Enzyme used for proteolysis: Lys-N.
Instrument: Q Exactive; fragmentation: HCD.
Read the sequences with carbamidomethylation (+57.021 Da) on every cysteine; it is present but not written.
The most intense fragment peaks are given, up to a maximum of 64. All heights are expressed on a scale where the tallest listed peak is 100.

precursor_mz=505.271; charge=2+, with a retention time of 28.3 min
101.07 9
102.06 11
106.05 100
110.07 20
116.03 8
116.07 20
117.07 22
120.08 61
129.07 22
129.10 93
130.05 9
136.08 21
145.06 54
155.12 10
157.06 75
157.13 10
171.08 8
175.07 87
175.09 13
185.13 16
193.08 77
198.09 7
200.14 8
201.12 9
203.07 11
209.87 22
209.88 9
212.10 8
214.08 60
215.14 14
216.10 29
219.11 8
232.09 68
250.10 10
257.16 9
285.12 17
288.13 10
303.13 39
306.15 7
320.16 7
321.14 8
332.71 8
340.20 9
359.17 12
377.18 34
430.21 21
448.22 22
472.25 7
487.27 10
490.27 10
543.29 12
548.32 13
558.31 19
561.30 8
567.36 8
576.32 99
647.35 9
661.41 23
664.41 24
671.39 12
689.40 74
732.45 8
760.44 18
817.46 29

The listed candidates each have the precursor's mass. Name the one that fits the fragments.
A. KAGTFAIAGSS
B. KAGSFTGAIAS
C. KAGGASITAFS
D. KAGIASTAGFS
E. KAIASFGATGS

A fits best. b and y ions matched to peaks: 10 for A, 3 for B, 4 for C, 3 for D and 2 for E.

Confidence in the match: very high, 99%
Marked peaks: y1 (106.05) | y2 (193.08) | y3 (250.10) | y4 (321.14) | b2 (200.14) | b3 (257.16) | b6 (576.32) | b7 (689.40) | b8 (760.44) | b9 (817.46) | y2-H2O (175.07) | y3-H2O (232.09) | y4-H2O (303.13) | b4-H2O (340.20) | b5-H2O (487.27) | b6-H2O (558.31) | b7-H2O (671.39) | a6 (548.32) | a7 (661.41) | a8 (732.45) | int(AG-CO) (101.07) | int(GS-CO) (117.07) | int(AG) (129.07) | int(GS) (145.06) | int(AI-CO) (157.13) | int(AI) (185.13) | int(AGS-H2O) (198.09) | int(AGS) (216.10) | int(FA) (219.11) | int(GTF-H2O) (288.13) | int(GTF) (306.15) | int(TFA) (320.16) | int(AGTF) (377.18) | Imm-F (120.08)